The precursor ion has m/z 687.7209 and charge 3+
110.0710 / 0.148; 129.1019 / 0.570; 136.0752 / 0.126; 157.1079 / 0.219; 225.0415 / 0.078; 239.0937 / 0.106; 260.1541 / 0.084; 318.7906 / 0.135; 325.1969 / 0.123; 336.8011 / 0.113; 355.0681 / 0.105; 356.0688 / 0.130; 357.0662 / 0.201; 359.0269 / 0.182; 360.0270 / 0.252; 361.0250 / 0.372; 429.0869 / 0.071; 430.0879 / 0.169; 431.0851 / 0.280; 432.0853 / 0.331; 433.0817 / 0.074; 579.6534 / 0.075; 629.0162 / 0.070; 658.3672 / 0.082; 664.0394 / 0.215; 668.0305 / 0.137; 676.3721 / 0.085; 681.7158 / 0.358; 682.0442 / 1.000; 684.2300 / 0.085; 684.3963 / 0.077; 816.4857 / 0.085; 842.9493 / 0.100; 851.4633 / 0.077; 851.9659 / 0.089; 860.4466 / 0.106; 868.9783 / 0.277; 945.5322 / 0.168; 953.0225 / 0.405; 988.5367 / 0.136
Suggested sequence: RPAPPPISGGGYRARPAKAAA (probable)
Modifications: none; Chemical formula: C91H149N31O24; Calculated mass: 2060.1392 Da; Precursor error: +0.8 ppm; Share of listed intensity explained: 36%; Protein: Fibrinogen beta chain (FGB, P02675); Organism: Homo sapiens; Measured neutral mass: 2060.141 Da
Peak annotations: 136.0752 Imm-Y, 260.1541 b5 2+, 325.1969 b3, 579.6534 y18 3+, 681.7158 precursor-H2O 3+, 682.0442 precursor-NH3 3+, 842.9493 b17-NH3 2+, 851.4633 b17 2+, 851.9659 b17 2+ M+1, 868.9783 y18 2+, 953.0225 y20 2+
Apparently also in the isolation window: MPVRNVYKKEKARVITE (3+), giving 816.4857 y7, 860.4466 b7, 945.5322 y8, 988.5367 b8

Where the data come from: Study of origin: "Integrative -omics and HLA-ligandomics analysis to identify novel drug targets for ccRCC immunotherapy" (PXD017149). This one is from Homo sapiens. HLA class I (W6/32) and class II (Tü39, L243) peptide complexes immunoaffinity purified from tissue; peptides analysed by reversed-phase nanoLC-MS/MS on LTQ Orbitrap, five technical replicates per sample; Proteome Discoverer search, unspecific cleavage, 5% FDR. The sample: material: tumor tissue; clinical group: clear cell renal cell carcinoma; extract: HLA class II peptides (Tü39 and L243 immunoprecipitation). No protease was added before measurement. Fragmentation by HCD; spectra measured on LTQ Orbitrap.